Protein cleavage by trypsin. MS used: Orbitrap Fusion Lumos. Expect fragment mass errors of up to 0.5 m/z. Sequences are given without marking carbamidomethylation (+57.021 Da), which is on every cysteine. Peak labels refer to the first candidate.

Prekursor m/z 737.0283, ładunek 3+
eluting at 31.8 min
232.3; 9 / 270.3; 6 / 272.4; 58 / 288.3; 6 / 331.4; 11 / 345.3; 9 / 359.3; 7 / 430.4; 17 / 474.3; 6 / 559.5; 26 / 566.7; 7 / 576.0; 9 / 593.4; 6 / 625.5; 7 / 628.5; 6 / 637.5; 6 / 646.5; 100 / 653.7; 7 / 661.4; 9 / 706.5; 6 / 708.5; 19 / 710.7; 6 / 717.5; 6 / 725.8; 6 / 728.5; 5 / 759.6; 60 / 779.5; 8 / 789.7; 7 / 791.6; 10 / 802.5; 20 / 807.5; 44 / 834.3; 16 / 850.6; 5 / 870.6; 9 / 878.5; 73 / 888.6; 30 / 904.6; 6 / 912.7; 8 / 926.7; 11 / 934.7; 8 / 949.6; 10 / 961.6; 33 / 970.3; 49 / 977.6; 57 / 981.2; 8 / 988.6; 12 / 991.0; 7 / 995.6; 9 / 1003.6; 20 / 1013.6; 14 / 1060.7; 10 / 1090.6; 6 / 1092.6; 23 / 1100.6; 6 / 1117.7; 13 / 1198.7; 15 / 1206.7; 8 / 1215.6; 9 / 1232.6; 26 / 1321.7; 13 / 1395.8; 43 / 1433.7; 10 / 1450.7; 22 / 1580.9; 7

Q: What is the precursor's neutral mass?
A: By the relation M = (m/z − 1.00728) × 3, M is 2208.063 Da.

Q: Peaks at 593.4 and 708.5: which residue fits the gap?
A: Observed 115.1, residue mass 115.0, matched to aspartate (D).

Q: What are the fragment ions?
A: 646.5 is y6 | 878.5 is b9 | 759.6 is y7 | 977.6 is b10 or y18^2+ | 807.5 is b8 | 888.6 is y8 | 1232.6 is y11 | 559.5 is y5 or y10^2+ | 1092.6 is b11 | 1450.7 is b14 | 1003.6 is y9 | 708.5 is b7 | 430.4 is y4 | 1117.7 is y10 | 1321.7 is b13 | 331.4 is y3 | 1060.7 is y20-18^2+ | 1433.7 is b14-17 | 232.3 is y2 | 661.4 is b13^2+ | 870.6 is y8-18 | 1215.6 is y11-17 | 1206.7 is b12 | 779.5 is a8 | 593.4 is b6 | 725.8 is b14^2+ | 1100.6 is y10-17 | 850.6 is a9

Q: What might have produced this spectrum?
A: AALAEHDVAVDNDELSEVVGR - 0.99

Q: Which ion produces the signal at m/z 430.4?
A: m/z 430.4 represents y4, namely the last 4 residues (VVGR), charge 1+.

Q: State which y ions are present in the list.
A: y2, y3, y4, y6, y7, y8, y9, y10 and y11.